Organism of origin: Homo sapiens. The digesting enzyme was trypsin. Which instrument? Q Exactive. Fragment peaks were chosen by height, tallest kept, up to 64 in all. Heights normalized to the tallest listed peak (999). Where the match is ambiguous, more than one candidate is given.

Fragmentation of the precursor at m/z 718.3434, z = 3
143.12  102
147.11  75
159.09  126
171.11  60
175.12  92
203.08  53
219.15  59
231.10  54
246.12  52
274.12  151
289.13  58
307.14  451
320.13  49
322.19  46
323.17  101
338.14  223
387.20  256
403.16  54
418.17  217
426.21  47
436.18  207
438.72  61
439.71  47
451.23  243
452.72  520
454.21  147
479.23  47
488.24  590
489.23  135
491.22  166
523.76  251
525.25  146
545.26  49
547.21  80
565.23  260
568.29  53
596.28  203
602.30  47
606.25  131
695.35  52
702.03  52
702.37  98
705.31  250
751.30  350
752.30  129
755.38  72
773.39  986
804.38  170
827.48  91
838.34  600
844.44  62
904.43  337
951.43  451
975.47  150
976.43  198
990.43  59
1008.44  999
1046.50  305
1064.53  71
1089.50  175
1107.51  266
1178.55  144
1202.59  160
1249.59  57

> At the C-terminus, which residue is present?
Residue: lysine (K).

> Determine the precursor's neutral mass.
2152.008 Da, where the mass equals 3 times (m/z − 1.00728).

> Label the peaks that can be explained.
y1: 147.11
y2: 307.14
y3: 436.18
y4: 565.23
y5: 751.30
y6: 838.34
y8: 1008.44
y9: 1107.51
y10: 1178.55
y11: 1249.59
b3: 338.14
b4: 451.23
b6++: 323.17
b8: 773.39
b8++: 387.20
b9: 904.43
b9++: 452.72
b10: 975.47
b10++: 488.24
b11: 1046.50
b11++: 523.76
b13: 1202.59
y2-H2O: 289.13
y3-H2O: 418.17
y4-H2O: 547.21
y8-H2O: 990.43
y9-H2O: 1089.50
y9-H2O++: 545.26
b3-H2O: 320.13
b8-H2O: 755.38
b10-H2O++: 479.23
int AV-CO: 143.12
int AV: 171.11
int AM: 203.08
int SW-CO: 246.12
int SW: 274.12
int AHL: 322.19
int SWE: 403.16
int PPGAM: 454.21
int PPGAMA: 525.25
immonium W: 159.09

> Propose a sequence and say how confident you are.
EAHLPPGAMAAVGLSWEEC(cam)K
Posterior probability: 0.98
Could also be: none close

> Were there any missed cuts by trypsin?
None present.

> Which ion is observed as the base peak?
The peak at m/z 1008.44 is the ion y8, which here means the last 8 residues (GLSWEECK), charge 1+.

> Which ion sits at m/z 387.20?
m/z 387.20 corresponds to b8++, i.e. the first 8 residues (EAHLPPGA), charge 2+.

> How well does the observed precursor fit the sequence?
The mass error is +0.1 ppm, as the calculated m/z is 718.3433.